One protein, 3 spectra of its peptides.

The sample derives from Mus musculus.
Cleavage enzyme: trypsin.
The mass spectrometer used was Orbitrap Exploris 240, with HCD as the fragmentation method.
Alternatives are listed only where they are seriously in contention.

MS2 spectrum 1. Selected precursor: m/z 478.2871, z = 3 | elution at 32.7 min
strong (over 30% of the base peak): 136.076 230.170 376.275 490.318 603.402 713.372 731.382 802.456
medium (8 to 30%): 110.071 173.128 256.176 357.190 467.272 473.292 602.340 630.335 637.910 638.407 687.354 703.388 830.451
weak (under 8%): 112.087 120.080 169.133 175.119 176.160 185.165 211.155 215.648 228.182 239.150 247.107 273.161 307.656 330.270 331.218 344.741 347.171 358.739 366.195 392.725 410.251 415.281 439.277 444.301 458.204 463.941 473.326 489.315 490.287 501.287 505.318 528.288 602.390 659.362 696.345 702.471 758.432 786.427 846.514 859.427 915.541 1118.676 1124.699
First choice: RVPGGYTVINK[+229.1629]
Est. probability: 99%
Other possibilities: n/a
Assigned peaks:
| m/z | ion |
|---|---|
| 376.275 | y1 |
| 490.318 | y2 |
| 603.402 | y3 |
| 702.471 | y4 |
| 256.176 | b2 |
| 410.251 | b4 |
| 467.272 | b5 |
| 630.335 | b6 |
| 731.382 | b7 |
| 366.195 | b7²⁺ |
| 830.451 | b8 |
| 473.292 | y2-NH3 |
| 239.150 | b2-NH3 |
| 120.080 | b2-NH3²⁺ |
| 713.372 | b7-H2O |
| 357.190 | b7-H2O²⁺ |
| 228.182 | a2 |
| 439.277 | a5 |
| 602.340 | a6 |
| 703.388 | a7 |
| 802.456 | a8 |
| 112.087 | Imm-R-NH3 |
| 136.076 | Imm-Y |
| 230.170 | whole tag |

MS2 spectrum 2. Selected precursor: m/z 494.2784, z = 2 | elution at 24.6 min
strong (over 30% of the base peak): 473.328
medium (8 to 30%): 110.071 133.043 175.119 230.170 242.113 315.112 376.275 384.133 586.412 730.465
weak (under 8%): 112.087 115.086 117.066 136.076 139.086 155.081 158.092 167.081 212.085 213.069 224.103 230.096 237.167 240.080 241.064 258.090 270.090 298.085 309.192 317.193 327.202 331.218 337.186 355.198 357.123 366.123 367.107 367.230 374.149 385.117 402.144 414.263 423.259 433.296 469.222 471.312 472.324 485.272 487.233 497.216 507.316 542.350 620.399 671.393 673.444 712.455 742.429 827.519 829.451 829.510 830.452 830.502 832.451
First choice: C[+57.0215]PGSLPK[+229.1629]
Est. probability: 99%
Other possibilities: n/a
Assigned peaks:
| m/z | ion |
|---|---|
| 376.275 | y1 |
| 473.328 | y2 |
| 586.412 | y3 |
| 673.444 | y4 |
| 730.465 | y5 |
| 827.519 | y6 |
| 414.263 | y6²⁺ |
| 258.090 | b2 |
| 315.112 | b3 |
| 402.144 | b4 |
| 712.455 | y5-H2O |
| 240.080 | b2-H2O |
| 384.133 | b4-H2O |
| 497.216 | b5-H2O |
| 133.043 | a1 |
| 230.096 | a2 |
| 374.149 | a4 |
| 485.272 | prec-H2O²⁺ |
| 155.081 | int. PG |
| 224.103 | int. PGS-H2O |
| 242.113 | int. PGS |
| 355.198 | int. PGSL |
| 230.170 | whole tag |

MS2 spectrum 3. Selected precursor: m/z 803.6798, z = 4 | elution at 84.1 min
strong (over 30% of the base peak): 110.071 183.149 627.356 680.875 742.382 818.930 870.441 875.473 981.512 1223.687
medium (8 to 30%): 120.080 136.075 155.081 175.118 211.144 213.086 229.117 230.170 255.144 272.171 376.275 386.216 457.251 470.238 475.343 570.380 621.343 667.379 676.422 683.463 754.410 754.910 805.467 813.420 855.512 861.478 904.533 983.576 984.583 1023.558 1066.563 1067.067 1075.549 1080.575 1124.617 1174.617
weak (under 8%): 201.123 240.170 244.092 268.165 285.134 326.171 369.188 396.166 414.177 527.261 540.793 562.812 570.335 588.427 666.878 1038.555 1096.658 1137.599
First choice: [+229.1629]-GYILEVYGVHFELPDLGPIGAN[+0.9840]GLANPR
Est. probability: 99%
Other possibilities: n/a
Assigned peaks:
| m/z | ion |
|---|---|
| 175.118 | y1 |
| 272.171 | y2 |
| 386.216 | y3 |
| 457.251 | y4 |
| 570.335 | y5 |
| 627.356 | y6 |
| 742.382 | y7 |
| 813.420 | y8 |
| 870.441 | y9 |
| 1080.575 | y11 |
| 540.793 | y11²⁺ |
| 1137.599 | y12 |
| 676.422 | b4 |
| 805.467 | b5 |
| 904.533 | b6 |
| 1124.617 | b8 |
| 1223.687 | b9 |
| 680.875 | b10²⁺ |
| 754.410 | b11²⁺ |
| 818.930 | b12²⁺ |
| 875.473 | b13²⁺ |
| 981.512 | b15²⁺ |
| 1066.563 | b17²⁺ |
| 255.144 | y2-NH3 |
| 369.188 | y3-NH3 |
| 155.081 | int. GP |
| 183.149 | int. LP-CO |
| 201.123 | int. EV-CO |
| 211.144 | int. LP |
| 213.086 | int. PD |
| 229.117 | int. EV |
| 244.092 | int. GAN[+0.9840] |
| 268.165 | int. LGP |
| 285.134 | int. HF |
| 326.171 | int. LPD |
| 396.166 | int. HFE-H2O |
| 414.177 | int. HFE |
| 527.261 | int. HFEL |
| 110.071 | Imm-H |
| 120.080 | Imm-F |
| 136.075 | Imm-Y |
| 230.170 | whole tag |
| 754.910 | b11²⁺+i |
| 1067.067 | b17²⁺+i |

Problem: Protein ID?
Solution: Homogentisate 1,2-dioxygenase (Hgd, O09173).

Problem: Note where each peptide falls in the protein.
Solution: CPGSLPK (21-27), GYILEVYGVHFELPDLGPIGANGLANPR (198-225), RVPGGYTVINK (238-248).

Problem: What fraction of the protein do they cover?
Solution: 10%, that is 46 of 445 residues.